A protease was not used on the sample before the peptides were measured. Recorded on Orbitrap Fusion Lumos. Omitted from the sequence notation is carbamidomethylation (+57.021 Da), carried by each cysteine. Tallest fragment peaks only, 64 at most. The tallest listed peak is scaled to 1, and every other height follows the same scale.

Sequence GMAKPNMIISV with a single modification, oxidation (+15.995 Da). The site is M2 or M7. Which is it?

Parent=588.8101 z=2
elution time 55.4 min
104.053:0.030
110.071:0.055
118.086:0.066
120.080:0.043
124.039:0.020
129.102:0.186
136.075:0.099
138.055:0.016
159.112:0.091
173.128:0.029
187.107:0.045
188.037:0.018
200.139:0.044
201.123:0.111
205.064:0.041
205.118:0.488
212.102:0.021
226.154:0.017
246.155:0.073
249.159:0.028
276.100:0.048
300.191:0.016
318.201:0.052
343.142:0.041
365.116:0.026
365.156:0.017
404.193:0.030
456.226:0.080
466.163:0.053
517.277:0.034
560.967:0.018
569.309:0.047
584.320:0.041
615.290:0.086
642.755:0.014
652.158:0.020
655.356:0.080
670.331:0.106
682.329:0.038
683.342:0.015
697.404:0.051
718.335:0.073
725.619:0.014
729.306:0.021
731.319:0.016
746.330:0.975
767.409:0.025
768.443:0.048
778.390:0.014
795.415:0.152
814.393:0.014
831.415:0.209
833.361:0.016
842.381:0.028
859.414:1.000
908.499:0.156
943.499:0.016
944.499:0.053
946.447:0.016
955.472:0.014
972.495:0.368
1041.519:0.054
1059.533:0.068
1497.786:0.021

Compatible with b2 at 205.064, b3 at 276.100 and b6 at 615.290: M2. Not compatible: M7. Assigned site M2: GM(ox)AKPNMIISV.

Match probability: 99%
Interpreted peaks: 104.053 (immonium M) | 118.086 (y1) | 173.128 (int IS-28) | 187.107 (y2-18) | 200.139 (int AK) | 201.123 (int IS) | 205.064 (b2) | 205.118 (y2) | 212.102 (b3-64) | 226.154 (int KP) | 276.100 (b3) | 300.191 (y3-18) | 318.201 (y3) | 343.142 (int PNM) | 365.156 (b7-17^2+) | 404.193 (b4) | 456.226 (int PNMI) | 569.309 (int PNMII) | 615.290 (b6) | 682.329 (b7-64) | 718.335 (a7) | 729.306 (b7-17) | 746.330 (b7) | 795.415 (b8-64) | 831.415 (a8) | 842.381 (b8-17) | 859.414 (b8) | 908.499 (b9-64) | 944.499 (a9) | 955.472 (b9-17) | 972.495 (b9) | 1041.519 (b10-18) | 1059.533 (b10)